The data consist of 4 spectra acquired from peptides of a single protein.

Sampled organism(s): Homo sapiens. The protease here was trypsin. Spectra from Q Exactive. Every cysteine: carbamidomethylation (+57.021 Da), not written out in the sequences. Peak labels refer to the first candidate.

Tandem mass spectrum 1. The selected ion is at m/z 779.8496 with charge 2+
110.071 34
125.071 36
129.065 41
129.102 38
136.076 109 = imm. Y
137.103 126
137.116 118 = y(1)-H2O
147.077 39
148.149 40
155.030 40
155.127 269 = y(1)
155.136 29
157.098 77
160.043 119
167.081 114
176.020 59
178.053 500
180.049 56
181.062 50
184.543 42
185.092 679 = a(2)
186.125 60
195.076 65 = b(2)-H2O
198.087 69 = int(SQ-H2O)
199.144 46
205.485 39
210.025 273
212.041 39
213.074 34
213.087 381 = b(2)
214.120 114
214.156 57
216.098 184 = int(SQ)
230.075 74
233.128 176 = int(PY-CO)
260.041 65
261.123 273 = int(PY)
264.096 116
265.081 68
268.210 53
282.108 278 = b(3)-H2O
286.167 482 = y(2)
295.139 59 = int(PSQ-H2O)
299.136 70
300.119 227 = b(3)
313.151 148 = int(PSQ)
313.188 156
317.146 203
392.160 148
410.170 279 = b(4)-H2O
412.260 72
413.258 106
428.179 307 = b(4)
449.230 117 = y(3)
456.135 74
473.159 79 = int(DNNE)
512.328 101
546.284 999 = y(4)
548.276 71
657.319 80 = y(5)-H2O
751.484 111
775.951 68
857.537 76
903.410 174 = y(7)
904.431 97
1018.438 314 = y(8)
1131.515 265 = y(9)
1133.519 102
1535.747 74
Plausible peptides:
* DPSQIDNNEPYMK(+8) [high, 99%]

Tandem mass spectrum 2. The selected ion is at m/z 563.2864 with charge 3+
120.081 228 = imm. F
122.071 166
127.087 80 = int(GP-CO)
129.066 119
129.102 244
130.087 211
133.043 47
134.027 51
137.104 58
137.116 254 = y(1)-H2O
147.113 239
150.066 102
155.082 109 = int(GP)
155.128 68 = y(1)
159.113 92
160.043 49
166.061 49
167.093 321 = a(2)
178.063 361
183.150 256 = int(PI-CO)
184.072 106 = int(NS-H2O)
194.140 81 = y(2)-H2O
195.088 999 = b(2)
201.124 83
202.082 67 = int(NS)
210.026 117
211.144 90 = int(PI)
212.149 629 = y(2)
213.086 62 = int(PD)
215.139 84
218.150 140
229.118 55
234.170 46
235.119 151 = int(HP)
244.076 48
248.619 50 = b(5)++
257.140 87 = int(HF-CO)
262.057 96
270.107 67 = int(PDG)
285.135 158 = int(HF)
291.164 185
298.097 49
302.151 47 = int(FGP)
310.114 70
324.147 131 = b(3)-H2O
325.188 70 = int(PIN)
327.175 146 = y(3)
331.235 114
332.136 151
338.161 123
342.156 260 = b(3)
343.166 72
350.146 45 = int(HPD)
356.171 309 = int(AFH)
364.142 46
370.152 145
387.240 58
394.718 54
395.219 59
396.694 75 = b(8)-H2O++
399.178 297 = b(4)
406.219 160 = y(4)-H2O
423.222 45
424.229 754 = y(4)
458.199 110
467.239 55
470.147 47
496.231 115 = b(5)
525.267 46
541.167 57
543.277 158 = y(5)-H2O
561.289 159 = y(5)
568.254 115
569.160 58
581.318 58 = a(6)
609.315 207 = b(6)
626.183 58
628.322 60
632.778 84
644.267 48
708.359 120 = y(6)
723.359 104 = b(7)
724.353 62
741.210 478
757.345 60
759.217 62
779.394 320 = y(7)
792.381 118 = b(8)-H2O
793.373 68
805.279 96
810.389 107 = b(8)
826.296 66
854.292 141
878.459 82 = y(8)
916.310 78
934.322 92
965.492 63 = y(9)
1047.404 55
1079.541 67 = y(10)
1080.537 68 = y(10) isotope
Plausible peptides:
* GHFGPINSVAFHPDGK(+8) [high, 99%]

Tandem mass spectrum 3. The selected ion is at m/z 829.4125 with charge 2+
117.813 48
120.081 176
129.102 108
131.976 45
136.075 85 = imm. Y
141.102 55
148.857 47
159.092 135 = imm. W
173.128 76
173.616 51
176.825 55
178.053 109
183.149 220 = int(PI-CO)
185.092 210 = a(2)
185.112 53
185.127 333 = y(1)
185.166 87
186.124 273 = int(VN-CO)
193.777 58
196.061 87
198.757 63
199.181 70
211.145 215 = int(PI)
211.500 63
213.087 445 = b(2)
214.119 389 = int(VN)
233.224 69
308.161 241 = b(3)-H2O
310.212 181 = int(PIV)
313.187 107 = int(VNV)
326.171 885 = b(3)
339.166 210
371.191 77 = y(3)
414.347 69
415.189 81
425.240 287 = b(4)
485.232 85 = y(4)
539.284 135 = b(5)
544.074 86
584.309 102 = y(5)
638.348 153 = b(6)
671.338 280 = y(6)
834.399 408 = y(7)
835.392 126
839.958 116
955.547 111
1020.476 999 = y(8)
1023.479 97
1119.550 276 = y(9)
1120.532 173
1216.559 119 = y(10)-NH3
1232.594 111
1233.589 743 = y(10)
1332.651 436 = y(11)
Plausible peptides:
* DPIVNVWYSVNGER(+10) [high, 99%]

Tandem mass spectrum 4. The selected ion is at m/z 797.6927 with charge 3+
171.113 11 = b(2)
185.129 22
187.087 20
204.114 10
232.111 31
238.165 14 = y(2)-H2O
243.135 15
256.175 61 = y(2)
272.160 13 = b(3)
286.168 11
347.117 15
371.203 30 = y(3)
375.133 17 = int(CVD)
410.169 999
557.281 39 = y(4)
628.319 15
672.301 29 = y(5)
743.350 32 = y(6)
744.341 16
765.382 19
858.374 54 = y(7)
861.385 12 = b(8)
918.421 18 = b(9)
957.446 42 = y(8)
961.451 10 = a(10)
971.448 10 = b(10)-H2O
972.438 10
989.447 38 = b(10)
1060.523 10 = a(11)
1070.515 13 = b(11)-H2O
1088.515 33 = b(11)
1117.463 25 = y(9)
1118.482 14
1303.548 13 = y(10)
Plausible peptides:
* LGTYMGHTGAVWCVDADWDTK(+8) [high, 99%]

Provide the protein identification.
Eukaryotic translation initiation factor 3 subunit I (EIF3I, Q13347).

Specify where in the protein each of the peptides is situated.
DPIVNVWYSVNGER (31-44), LGTYMGHTGAVWCVDADWDTK (45-65), DPSQIDNNEPYMK (129-141), GHFGPINSVAFHPDGK (283-298).

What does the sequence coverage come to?
20%, that is 64 of 325 residues.